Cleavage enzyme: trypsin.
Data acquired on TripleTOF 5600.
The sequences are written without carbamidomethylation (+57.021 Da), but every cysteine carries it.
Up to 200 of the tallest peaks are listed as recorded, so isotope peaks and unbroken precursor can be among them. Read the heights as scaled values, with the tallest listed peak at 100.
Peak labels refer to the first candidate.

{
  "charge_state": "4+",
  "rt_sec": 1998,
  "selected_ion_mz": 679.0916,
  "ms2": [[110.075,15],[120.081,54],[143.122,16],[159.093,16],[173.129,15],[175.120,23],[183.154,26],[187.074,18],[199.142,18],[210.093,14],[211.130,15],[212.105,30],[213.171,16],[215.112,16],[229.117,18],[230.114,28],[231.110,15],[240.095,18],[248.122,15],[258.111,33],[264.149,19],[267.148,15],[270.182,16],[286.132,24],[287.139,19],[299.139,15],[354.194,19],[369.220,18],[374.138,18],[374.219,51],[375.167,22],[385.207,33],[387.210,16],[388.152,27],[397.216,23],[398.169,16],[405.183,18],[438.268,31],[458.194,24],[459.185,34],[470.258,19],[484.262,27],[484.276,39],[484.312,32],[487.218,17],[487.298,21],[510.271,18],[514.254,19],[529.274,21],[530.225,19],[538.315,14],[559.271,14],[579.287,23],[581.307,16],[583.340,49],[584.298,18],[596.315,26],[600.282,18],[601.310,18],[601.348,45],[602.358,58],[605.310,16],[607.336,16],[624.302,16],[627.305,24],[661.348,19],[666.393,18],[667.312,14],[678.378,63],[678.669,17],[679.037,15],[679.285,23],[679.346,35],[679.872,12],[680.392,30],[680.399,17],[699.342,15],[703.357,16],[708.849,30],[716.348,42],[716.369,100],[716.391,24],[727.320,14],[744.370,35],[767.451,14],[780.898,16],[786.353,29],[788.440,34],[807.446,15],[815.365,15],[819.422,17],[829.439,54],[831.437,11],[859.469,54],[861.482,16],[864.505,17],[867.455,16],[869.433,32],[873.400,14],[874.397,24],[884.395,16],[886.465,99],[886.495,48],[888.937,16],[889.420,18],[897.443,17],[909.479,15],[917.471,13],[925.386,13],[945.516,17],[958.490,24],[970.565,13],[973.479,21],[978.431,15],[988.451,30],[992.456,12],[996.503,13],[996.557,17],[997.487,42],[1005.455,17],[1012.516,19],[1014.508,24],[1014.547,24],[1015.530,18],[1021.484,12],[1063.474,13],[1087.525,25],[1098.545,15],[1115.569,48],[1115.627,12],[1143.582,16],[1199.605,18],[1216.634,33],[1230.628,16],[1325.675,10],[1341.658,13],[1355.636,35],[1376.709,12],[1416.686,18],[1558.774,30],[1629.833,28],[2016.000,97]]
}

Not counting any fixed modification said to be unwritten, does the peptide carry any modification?
No reportable modification.

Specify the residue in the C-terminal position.
Arginine [R].

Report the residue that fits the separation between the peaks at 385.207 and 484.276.
Observed 99.069, residue mass 99.068, matched to valine (V).

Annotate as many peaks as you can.
175.12 is y1; 230.11 is AGT internal; 270.18 is LGV internal; 374.22 is y3; 385.21 is b4; 484.28 is b5; 487.30 is y4; 583.34 is b6; 601.35 is y5; 699.34 is y6-NH3; 716.37 is y6; 829.44 is y7; 864.51 is b9; 869.43 is y8-NH3; 886.47 is y8; 996.50 is y9-H2O; 997.49 is y9-NH3; 1014.55 is y9; 1098.55 is y10-NH3; 1115.57 is y10; 1199.61 is y11-NH3; 1216.63 is y11

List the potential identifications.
{"VDLGVVPLAGTADECTTQGLDNLAQR": "firm"}

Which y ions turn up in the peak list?
y1, y3, y4, y5, y6, y7, y8, y9, y10 and y11.

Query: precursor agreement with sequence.
Error -0.6 ppm vs. calculated m/z 679.0920.

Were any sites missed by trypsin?
None present.